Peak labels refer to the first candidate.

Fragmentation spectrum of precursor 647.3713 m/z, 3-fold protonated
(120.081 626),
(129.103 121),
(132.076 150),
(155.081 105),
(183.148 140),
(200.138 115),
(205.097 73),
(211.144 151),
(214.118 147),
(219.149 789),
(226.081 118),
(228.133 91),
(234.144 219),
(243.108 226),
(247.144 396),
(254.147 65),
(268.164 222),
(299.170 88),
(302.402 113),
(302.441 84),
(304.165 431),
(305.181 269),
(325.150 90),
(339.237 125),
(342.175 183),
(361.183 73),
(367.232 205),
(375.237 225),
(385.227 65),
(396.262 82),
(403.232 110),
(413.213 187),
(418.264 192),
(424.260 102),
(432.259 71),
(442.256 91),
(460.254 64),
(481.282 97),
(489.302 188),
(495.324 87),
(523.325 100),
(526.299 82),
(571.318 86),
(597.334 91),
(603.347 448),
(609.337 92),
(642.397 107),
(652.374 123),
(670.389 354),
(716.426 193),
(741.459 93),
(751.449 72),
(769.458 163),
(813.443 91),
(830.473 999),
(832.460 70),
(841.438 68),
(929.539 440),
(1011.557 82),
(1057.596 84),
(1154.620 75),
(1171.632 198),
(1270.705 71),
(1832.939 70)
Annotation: 120.081 is imm F | 129.103 is y1-H2O | 155.081 is GP internal | 183.148 is PL-CO internal | 200.138 is QV-CO internal | 205.097 is FG internal | 211.144 is PL internal | 214.118 is VN internal | 219.149 is a2 | 228.133 is QV internal | 234.144 is y2 | 243.108 is NQ internal | 247.144 is b2 | 254.147 is VGP internal | 268.164 is GPL internal | 299.170 is INA internal | 304.165 is b3 | 305.181 is y3 | 342.175 is VNQ internal | 361.183 is FGVG internal | 367.232 is VGPL internal | 375.237 is a4 | 403.232 is b4 | 413.213 is NINA internal | 418.264 is y4 | 432.259 is a5 | 460.254 is b5 | 489.302 is y5 | 603.347 is y6 | 642.397 is a7 | 652.374 is b7-H2O | 670.389 is b7 | 716.426 is y7 | 741.459 is a8 | 751.449 is b8-H2O | 769.458 is b8 | 813.443 is y8-NH3 | 830.473 is y8 | 929.539 is y9 | 1011.557 is b10 | 1057.596 is y10 | 1154.620 is y11-NH3 | 1171.632 is y11 | 1270.705 is y12
Call: VFGVGPLVNQVNINALASK (99%)
Precursor mass error: +1.5 ppm; Bond coverage: 15 of 18; Organism: Homo sapiens; Termini: one end was not made by the enzyme; Order taken from the database: V1-F2, P6-L7, S18-K19

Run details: Sample species: Homo sapiens. Conditions of this sample: material: synovial fluid; clinical group: knee osteoarthritis. Peptides were generated by digestion with trypsin. Mass spectrometer: Q Exactive HF-X. Fragmentation method: HCD.